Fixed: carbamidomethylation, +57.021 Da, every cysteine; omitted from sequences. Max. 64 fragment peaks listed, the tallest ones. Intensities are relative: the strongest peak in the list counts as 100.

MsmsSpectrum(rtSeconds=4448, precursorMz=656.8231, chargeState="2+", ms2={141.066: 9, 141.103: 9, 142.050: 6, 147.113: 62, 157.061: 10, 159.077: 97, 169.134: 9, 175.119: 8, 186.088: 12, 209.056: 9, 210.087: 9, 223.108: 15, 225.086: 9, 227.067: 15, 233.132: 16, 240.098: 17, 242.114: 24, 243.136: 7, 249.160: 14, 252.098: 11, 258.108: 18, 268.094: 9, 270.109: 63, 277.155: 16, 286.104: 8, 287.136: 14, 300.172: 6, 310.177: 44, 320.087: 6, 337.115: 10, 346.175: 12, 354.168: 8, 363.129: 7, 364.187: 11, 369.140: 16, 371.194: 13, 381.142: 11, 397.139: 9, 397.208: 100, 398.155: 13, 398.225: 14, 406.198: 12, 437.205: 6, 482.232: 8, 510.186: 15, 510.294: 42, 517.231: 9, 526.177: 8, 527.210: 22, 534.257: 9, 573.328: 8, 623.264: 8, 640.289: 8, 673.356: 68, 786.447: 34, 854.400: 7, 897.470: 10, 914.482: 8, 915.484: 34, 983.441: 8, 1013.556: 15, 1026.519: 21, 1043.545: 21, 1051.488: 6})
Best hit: (+26)-DQQEIYISYK
P(correct): 80%
Observed mass: 1311.632 Da
Peak annotations: b1 = 142.05, y1 = 147.11, internal-QE-H2O = 240.10, a2 = 242.11, internal-EI = 243.14, internal-IY-CO = 249.16, b2-H2O = 252.10, internal-QE = 258.11, b2 = 270.11, internal-IY = 277.16, y2 = 310.18, internal-YIS-H2O = 346.18, internal-YIS = 364.19, internal-QEI = 371.19, b3-NH3 = 381.14, y3 = 397.21, internal-EIY = 406.20, b4-NH3 = 510.19, y4 = 510.29, b4 = 527.21, internal-QEIY = 534.26, b5-NH3 = 623.26, b5 = 640.29, y5 = 673.36, y6 = 786.45, y7-H2O = 897.47, y7 = 915.48, y8-NH3 = 1026.52, y8 = 1043.55

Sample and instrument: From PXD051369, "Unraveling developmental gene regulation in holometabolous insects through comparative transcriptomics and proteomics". The origin of the sample is Bombyx mori. The sample: material: whole animal; time: egg, freshly laid (white); stage: egg. The peptides result from digestion with trypsin. Note that the data were acquired on Orbitrap Exploris 480 with HCD fragmentation.